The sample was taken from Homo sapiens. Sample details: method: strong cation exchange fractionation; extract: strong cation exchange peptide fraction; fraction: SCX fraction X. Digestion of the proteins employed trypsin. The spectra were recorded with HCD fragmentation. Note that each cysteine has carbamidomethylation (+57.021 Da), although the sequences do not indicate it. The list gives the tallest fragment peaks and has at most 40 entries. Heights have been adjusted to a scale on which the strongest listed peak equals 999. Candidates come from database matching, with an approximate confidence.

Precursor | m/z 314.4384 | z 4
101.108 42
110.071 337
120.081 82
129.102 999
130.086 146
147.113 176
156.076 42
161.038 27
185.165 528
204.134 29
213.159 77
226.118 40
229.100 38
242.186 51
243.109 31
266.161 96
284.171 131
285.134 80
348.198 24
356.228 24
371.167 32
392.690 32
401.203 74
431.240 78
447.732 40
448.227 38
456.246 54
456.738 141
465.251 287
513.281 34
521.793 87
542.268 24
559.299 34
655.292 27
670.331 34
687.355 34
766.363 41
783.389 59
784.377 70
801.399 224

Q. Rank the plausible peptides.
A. LVIKNQQFHK
Assignment confidence: near certain

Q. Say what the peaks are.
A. {"147.113": "y1 +K", "284.171": "y2 +H", "431.240": "y3 +F", "559.299": "y4 +Q", "687.355": "y5 +Q", "801.399": "y6 +N", "401.203": "y6^2+", "465.251": "y7^2+ +K", "521.793": "y8^2+ +I", "348.198": "y8^3+", "213.159": "b2 +LV", "129.102": "y1-18", "130.086": "y1-17", "266.161": "y2-18", "542.268": "y4-17", "670.331": "y5-17", "784.377": "y6-17", "392.690": "y6-17^2+", "456.738": "y7-17^2+", "513.281": "y8-17^2+", "185.165": "a2", "242.186": "int. IK", "243.109": "int. NQ", "285.134": "int. FH", "356.228": "int. IKN", "371.167": "int. NQQ", "101.108": "imm. K", "110.071": "imm. H", "120.081": "imm. F"}

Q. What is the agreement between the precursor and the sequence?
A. The calculated m/z equals 314.4384; accordingly, the error equals 0.0 ppm.

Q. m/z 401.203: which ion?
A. Peak at m/z 401.203, assigned y6^2+: the last 6 residues (NQQFHK), charge 2+.